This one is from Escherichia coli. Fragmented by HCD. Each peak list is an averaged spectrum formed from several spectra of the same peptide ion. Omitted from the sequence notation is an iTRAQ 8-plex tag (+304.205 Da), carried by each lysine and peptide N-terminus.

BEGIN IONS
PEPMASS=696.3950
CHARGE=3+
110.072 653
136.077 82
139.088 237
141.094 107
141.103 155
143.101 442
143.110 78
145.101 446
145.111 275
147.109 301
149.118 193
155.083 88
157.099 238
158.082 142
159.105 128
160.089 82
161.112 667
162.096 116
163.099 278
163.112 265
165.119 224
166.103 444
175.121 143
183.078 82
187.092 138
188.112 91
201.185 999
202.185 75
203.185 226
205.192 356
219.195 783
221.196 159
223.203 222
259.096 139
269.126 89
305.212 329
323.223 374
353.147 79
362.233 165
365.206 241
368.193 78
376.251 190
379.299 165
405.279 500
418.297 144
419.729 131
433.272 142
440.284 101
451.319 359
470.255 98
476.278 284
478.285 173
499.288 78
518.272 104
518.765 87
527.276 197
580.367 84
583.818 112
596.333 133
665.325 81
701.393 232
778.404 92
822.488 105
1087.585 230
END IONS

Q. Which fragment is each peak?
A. 451.319 -> y1 +K | 580.367 -> y2 +E | 822.488 -> y4 +EI | 362.233 -> b1 +G | 476.278 -> b2 +N | 701.393 -> b4 +PQ | 419.729 -> b5^2+ +H | 470.255 -> b6^2+ +T | 527.276 -> b7^2+ +N | 583.818 -> b8^2+ +L | 518.272 -> b7-18^2+ | 518.765 -> b7-17^2+ | 110.072 -> Imm-H | 305.212 -> intact tag

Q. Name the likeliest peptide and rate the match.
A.
#1 GNPQHTNLVEIEK [near certain, 99%]

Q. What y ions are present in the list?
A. y1, y2 and y4.

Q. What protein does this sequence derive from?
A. Putative dimethyl sulfoxide reductase chain YnfE (ynfE, P77374), residues 795 to 807.